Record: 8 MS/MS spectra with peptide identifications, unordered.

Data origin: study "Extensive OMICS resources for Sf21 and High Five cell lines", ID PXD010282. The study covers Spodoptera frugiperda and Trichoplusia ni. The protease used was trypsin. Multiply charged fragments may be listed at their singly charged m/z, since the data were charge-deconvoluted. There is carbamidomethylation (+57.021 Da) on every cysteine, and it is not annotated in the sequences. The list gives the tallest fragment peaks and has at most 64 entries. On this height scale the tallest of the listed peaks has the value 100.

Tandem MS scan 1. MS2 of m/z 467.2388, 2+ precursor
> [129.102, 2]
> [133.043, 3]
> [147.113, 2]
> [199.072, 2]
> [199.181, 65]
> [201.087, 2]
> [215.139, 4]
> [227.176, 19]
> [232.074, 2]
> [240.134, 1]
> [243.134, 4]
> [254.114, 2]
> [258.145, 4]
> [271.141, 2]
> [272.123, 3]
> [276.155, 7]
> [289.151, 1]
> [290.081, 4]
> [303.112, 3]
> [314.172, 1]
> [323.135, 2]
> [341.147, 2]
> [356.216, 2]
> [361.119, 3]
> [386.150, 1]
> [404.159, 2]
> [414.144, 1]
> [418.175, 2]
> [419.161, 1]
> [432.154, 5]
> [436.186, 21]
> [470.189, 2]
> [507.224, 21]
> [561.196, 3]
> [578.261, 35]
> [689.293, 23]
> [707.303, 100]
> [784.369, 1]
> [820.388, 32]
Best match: LLEAACEK (99%)
Intensity explained: 95% | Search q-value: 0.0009 | Residues whose order the peaks leave open: none
Interpreted peaks: 147.113 y1; 276.155 y2; 436.186 y3; 507.224 y4; 254.114 y4²⁺; 578.261 y5; 707.303 y6; 820.388 y7; 227.176 b2; 356.216 b3; 129.102 y1-H2O; 258.145 y2-H2O; 418.175 y3-H2O; 419.161 y3-NH3; 689.293 y6-H2O; 199.181 a2; 201.087 internal-EA; 215.139 internal-LE-CO; 232.074 internal-AC; 243.134 internal-LE; 272.123 internal-EAA; 290.081 internal-CE; 303.112 internal-AAC; 314.172 internal-LEA; 361.119 internal-ACE; 432.154 internal-EAAC; 133.043 immonium C(cam)

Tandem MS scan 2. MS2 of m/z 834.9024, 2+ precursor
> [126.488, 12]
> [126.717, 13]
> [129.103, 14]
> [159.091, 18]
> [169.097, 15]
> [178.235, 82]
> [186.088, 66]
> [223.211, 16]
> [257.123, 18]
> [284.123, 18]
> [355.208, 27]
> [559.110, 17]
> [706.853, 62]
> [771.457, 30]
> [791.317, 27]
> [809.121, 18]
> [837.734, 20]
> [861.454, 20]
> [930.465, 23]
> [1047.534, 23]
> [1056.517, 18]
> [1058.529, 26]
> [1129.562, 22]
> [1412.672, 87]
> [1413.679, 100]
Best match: GQAPADAEANFLEHAK (90%)
Intensity explained: 56% | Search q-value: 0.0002 | Source protein: protein-tyrosine-phosphatase (LOC113498538, A0A7E5W1I4) | Residues whose order the peaks leave open: G1-Q2, P4-D6, E8-E13, H14-K16
Interpreted peaks: 355.208 y3; 1058.529 y9; 1129.562 y10; 1412.672 y13; 706.853 y13²⁺; 186.088 b2; 257.123 b3; 129.103 y1-H2O; 284.123 internal-PAD; 1413.679 y13+i

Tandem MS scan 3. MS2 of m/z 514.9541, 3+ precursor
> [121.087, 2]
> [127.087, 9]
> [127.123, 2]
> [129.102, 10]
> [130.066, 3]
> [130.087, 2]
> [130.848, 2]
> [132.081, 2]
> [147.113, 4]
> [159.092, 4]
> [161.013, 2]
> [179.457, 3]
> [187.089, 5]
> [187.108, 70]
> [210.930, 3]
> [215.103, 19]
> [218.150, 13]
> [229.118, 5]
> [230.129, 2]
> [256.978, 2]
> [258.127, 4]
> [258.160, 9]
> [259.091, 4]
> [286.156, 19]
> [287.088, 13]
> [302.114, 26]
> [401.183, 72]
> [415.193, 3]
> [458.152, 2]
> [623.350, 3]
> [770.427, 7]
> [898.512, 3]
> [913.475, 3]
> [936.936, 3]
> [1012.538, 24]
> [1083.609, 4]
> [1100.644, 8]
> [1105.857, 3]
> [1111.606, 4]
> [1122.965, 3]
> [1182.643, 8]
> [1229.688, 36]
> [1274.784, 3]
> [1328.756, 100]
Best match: DVVETLRDIANVAK (90%)
Intensity explained: 51% | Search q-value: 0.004 | Source protein: Translation initiation factor eIF2B subunit delta (LOC113496780, A0A7E5VUG7) | Residues whose order the peaks leave open: D1-V2, T5-V12
Interpreted peaks: 147.113 y1; 218.150 y2; 1100.644 y10; 1229.688 y11; 1328.756 y12; 215.103 b2; 129.102 y1-H2O; 130.087 y1-NH3; 1083.609 y10-NH3; 187.108 a2; 229.118 internal-VE

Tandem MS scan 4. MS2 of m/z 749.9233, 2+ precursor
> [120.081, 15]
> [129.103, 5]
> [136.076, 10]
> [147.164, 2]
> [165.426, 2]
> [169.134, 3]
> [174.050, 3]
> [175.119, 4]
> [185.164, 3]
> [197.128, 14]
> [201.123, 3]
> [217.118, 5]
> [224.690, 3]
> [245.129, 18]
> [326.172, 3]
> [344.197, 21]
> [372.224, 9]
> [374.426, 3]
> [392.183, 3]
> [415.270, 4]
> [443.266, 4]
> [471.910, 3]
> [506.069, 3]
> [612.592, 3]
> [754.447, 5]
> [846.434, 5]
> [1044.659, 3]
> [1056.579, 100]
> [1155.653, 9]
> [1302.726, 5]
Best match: VPFVPLQVQTSQR (90%)
Intensity explained: 72% | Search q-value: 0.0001 | Source protein: 5'-3' exoribonuclease 1 (LOC113502334, A0A7E5WHN5) | Residues whose order the peaks leave open: V1-P2, P5-Q12
Interpreted peaks: 175.119 y1; 1056.579 y9; 1155.653 y10; 1302.726 y11; 197.128 b2; 344.197 b3; 443.266 b4; 169.134 a2; 415.270 a4; 245.129 internal-PF; 120.081 immonium F

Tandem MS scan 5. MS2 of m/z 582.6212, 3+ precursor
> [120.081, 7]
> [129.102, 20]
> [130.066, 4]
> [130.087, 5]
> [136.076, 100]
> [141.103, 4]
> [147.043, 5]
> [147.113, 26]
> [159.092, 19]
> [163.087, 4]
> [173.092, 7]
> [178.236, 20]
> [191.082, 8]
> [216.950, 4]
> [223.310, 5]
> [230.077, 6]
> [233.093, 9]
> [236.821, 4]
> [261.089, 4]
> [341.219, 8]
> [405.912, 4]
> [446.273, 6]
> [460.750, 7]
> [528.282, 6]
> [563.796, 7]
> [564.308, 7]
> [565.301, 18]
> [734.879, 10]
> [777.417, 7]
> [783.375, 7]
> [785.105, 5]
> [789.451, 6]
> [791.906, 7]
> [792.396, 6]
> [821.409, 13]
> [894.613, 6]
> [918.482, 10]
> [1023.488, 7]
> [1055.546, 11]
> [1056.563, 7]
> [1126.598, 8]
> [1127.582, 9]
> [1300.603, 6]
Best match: YNNDIAHETLEWIK (99%)
Intensity explained: 59% | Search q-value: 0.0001 | Source protein: Myophilin-like (LOC113500474, A0A7E5W9D7) | Residues whose order the peaks leave open: N3-I5, T9-E11, W12-I13
Interpreted peaks: 147.113 y1; 446.273 y3; 789.451 y6; 918.482 y7; 1055.546 y8; 528.282 y8²⁺; 1126.598 y9; 563.796 y9²⁺; 734.879 y12²⁺; 791.906 y13²⁺; 1300.603 b11; 129.102 y1-H2O; 130.087 y1-NH3; 783.375 y13-NH3²⁺; 261.089 b2-NH3; 230.077 internal-ND; 136.076 immonium Y; 159.092 immonium W

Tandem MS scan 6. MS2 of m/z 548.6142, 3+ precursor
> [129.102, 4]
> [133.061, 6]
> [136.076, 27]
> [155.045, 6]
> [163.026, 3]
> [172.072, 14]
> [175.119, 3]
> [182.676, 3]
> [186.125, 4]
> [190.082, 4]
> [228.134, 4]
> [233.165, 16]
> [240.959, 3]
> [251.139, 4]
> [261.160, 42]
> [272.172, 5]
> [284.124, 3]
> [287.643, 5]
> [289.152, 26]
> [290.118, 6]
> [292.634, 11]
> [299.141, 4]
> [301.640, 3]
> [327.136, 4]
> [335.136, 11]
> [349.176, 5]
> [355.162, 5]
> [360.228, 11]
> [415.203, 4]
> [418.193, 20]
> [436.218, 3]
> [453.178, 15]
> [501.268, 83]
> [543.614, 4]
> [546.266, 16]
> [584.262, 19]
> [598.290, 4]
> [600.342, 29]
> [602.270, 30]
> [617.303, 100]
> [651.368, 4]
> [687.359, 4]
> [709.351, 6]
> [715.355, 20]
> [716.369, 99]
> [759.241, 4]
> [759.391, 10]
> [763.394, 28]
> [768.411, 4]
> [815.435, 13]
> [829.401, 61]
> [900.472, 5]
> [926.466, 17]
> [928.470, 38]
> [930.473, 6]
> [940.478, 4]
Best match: RM(+15.99)NPSINVVAQENR (99%)
Intensity explained: 51% | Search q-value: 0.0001 | Source protein: E1 ubiquitin-activating enzyme (LOC113501820, A0A7E5WEQ8) | Residues whose order the peaks leave open: R1-N3, P4-S5, Q11-N13
Interpreted peaks: 175.119 y1; 546.266 y4; 617.303 y5; 716.369 y6; 815.435 y7; 418.193 b3; 602.270 b5; 301.640 b5²⁺; 715.355 b6; 829.401 b7; 415.203 b7²⁺; 928.470 b8; 584.262 b5-H2O; 292.634 b5-H2O²⁺; 349.176 b6-H2O²⁺; 687.359 a6; 900.472 a8; 228.134 internal-IN

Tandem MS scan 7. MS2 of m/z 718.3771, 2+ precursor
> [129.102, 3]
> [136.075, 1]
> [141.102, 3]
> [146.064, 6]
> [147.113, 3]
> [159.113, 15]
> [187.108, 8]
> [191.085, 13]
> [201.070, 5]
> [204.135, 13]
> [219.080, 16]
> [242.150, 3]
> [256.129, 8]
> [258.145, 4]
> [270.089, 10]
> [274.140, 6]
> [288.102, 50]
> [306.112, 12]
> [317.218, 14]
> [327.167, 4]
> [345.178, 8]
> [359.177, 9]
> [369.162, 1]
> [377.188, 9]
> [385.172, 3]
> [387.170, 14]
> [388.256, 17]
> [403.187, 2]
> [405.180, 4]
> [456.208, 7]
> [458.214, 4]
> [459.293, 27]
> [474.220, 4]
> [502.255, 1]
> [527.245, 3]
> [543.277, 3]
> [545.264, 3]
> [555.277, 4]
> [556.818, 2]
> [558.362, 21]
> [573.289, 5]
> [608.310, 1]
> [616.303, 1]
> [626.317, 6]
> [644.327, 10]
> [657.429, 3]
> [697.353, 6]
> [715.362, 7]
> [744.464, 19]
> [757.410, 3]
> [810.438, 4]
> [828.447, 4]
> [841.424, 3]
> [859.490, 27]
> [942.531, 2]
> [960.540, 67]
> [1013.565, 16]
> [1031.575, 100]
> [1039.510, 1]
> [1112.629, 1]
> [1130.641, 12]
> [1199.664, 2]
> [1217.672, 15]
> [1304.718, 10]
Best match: MSSVATDSVVAALGK (99%)
Intensity explained: 80% | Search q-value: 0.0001 | Source protein: Uncharacterized protein LOC113504913 (LOC113504913, A0A7E5WSE6) | Residues whose order the peaks leave open: none
Interpreted peaks: 147.113 y1; 204.135 y2; 317.218 y3; 388.256 y4; 459.293 y5; 558.362 y6; 657.429 y7; 744.464 y8; 859.490 y9; 960.540 y10; 1031.575 y11; 1130.641 y12; 1217.672 y13; 1304.718 y14; 219.080 b2; 306.112 b3; 405.180 b4; 129.102 y1-H2O; 187.108 y2-NH3; 942.531 y10-H2O; 1013.565 y11-H2O; 1112.629 y12-H2O; 556.818 y12-H2O²⁺; 1199.664 y13-H2O; 201.070 b2-H2O; 288.102 b3-H2O; 387.170 b4-H2O; 458.214 b5-H2O; 191.085 a2; 377.188 a4; 242.150 internal-VAA; 256.129 internal-SSV-H2O; 258.145 internal-SVA; 274.140 internal-SSV; 345.178 internal-SSVA

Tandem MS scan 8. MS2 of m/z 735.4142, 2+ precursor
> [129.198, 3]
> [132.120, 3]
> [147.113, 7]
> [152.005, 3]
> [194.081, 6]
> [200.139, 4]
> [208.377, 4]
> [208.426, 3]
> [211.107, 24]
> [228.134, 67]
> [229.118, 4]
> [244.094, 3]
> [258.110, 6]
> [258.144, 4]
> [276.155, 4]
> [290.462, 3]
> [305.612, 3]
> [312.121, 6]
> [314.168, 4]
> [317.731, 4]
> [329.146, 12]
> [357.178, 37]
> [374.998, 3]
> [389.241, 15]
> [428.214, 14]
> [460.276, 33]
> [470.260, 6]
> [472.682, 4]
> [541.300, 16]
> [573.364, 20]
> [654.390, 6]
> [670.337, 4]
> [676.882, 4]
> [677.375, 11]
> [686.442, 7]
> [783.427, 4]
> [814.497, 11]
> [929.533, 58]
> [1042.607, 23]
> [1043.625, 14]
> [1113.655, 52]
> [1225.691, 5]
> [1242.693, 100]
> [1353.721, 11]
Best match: VQEAIDQLLALEK (99%)
Intensity explained: 88% | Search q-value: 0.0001 | Source protein: 26S proteasome non-ATPase regulatory subunit 12 (LOC113491986, A0A7E5V9S2) | Residues whose order the peaks leave open: V1-Q2
Interpreted peaks: 147.113 y1; 276.155 y2; 389.241 y3; 460.276 y4; 573.364 y5; 686.442 y6; 814.497 y7; 929.533 y8; 1042.607 y9; 1113.655 y10; 1242.693 y11; 228.134 b2; 357.178 b3; 428.214 b4; 541.300 b5; 258.144 y2-H2O; 1353.721 y12-NH3; 676.882 y12-H2O²⁺; 677.375 y12-NH3²⁺; 211.107 b2-NH3; 200.139 a2; 229.118 internal-ID; 244.094 internal-DQ; 258.110 internal-QE; 314.168 internal-EAI; 329.146 internal-QEA; 470.260 internal-IDQL